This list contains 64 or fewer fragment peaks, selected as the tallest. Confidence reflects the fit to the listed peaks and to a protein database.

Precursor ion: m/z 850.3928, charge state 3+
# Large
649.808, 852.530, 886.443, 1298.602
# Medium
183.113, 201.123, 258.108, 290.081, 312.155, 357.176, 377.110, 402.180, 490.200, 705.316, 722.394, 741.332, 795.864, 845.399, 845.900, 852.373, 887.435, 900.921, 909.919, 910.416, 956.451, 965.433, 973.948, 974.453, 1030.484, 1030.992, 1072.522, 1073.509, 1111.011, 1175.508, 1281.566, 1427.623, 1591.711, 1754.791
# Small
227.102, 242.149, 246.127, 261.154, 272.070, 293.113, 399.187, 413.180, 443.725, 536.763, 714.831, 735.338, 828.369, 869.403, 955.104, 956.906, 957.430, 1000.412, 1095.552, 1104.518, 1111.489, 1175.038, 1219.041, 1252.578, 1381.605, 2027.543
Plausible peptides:
1. LSEC(+57.02)LQEVYEPEWPGRDEANK, 99%
Molecular formula: C110H165N29O39S
Calculated mass: 2548.1540 Da
Explained intensity: 50%
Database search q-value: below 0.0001
Protein match: Myc box-dependent-interacting protein 1 (Bin1, O08539)
Protein positions: 82-102
Observed mass: 2548.157 Da
Stretches of unproven order: L1-S2, E3-C4, Y9-E10, P11-E12, P14-A19, N20-K21
Annotated peaks: b2-H2O 183.113, b2 201.123, y2 261.154, b3-H2O 312.155, int QEV 357.176, int SEC(+57.02) 377.110, int C(+57.02)LQ 402.180, int PEW 413.180, y8²⁺ 443.725, b4 490.200, y9²⁺ 536.763, y11²⁺ 649.808, y12-H2O²⁺ 705.316, y13²⁺ 795.864, y14²⁺ 845.399, y8-NH3 869.403, y8 886.443, y15-H2O²⁺ 900.921, y15²⁺ 909.919, y15²⁺ M+1 910.416, y16-NH3²⁺ 965.433, y16²⁺ 973.948, y16²⁺ M+1 974.453, y17²⁺ 1030.484, y17²⁺ M+1 1030.992, y9 1072.522, b9-H2O 1104.518, y19²⁺ 1175.038, y11-NH3 1281.566, y11 1298.602

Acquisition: The sample under study is from Mus musculus. Frozen retinas ground in liquid nitrogen, lysed in SDC buffer, reduced with TCEP, alkylated with chloroacetamide, digested with Lys-C and trypsin, desalted on C18; label-free DDA LC-MS/MS on Q Exactive, MaxQuant/MaxLFQ quantification. Sample conditions: material: retina; genotype: Pde6b rd10 homozygous; health: retinitis pigmentosa model; time: postnatal day 38; setting: dark rearing to postnatal day 28, then cyclic light rearing for 9 days; sex: male. Peptides were produced with trypsin as the protease. Instrument used: Q Exactive. Fragmentation used: HCD.